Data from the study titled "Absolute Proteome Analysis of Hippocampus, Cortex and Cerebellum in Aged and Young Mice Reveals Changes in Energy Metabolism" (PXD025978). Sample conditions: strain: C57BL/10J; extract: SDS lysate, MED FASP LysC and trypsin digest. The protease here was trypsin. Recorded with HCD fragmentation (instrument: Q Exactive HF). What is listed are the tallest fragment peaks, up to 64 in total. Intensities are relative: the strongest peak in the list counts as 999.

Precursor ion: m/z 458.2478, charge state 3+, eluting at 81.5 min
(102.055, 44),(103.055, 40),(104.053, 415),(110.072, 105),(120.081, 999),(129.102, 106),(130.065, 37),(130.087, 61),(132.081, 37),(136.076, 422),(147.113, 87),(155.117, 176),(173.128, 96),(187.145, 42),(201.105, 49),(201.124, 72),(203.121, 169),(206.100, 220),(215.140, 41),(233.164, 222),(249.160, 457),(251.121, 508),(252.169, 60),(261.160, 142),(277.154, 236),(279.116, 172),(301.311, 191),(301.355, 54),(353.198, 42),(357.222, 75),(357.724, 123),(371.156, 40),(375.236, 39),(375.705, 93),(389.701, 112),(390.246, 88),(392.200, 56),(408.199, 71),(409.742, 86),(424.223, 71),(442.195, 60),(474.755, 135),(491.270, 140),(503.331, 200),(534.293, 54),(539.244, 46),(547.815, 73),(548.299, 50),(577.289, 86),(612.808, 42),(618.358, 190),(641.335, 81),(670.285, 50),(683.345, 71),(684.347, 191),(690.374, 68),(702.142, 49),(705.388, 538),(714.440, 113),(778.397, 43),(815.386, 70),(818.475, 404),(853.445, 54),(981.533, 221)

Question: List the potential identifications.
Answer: MFLYLSDLSRK, 0.99

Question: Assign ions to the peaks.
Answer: 104.053 (immonium M), 120.081 (immonium F), 129.102 (y1-H2O), 130.087 (y1-NH3), 136.076 (immonium Y), 147.113 (y1), 173.128 (int. LS-CO), 201.124 (int. LS), 233.164 (int. FL-CO), 249.160 (int. LY-CO), 251.121 (a2), 252.169 (y4++), 261.160 (int. FL), 277.154 (int. LY), 279.116 (b2), 353.198 (y6++), 357.222 (int. LSR), 390.246 (y3), 392.200 (b3), 409.742 (y7++), 424.223 (int. FLY), 491.270 (y8++), 503.331 (y4), 547.815 (y9++), 618.358 (y5), 705.388 (y6), 818.475 (y7), 981.533 (y8)

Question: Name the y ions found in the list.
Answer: y1, y3, y4, y5, y6, y7, y8 and y9.

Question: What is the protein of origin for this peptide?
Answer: SID1 transmembrane family member 1 (Sidt1, Q6AXF6), residues 422 to 432.

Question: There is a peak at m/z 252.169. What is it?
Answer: The peak at m/z 252.169 comes from y4++, that is, the last 4 residues (LSRK), charge 2+.

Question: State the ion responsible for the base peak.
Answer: That peak, m/z 120.081, is immonium F: the immonium ion of phenylalanine.